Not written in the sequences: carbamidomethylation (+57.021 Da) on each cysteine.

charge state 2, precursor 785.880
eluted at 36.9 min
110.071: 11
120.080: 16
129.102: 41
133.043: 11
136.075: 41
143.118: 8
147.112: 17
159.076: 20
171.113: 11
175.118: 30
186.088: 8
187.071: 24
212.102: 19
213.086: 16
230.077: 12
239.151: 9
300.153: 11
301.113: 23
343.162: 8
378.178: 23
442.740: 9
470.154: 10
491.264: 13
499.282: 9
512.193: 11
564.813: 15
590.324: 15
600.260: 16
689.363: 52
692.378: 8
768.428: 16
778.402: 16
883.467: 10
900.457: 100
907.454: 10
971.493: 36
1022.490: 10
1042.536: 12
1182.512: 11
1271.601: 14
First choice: DAIDNAAPNPTLCAK
Confidence in the match: 99%
Elemental formula: C65H107N19O24S; Bonds covered: 9 of 14; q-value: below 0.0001; From protein: DUF3172 domain-containing protein (PTTT1_LOCUS25012, A0A8J9S5Z1); Location: 36-50; Protein's organism: Phaeodactylum tricornutum; Precursor neutral mass: 1569.745 Da
Peak annotations:
147.112	y1
378.178	y3
491.264	y4
689.363	y6
900.457	y8
971.493	y9
1042.536	y10
1271.601	y12
187.071	b2
300.153	b3
600.260	b6
129.102	y1-H2O
512.193	b5-NH3
159.076	a2
186.088	int. NA
212.102	int. PN
230.077	int. DN
301.113	int. DNA
343.162	int. IDN
133.043	immonium C(cam)

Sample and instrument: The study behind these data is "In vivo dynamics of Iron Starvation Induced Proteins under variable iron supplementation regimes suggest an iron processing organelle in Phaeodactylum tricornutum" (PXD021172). The sample originates from Phaeodactylum tricornutum. The sample: material: cells. Protein cleavage by trypsin. The data come from Q Exactive Plus.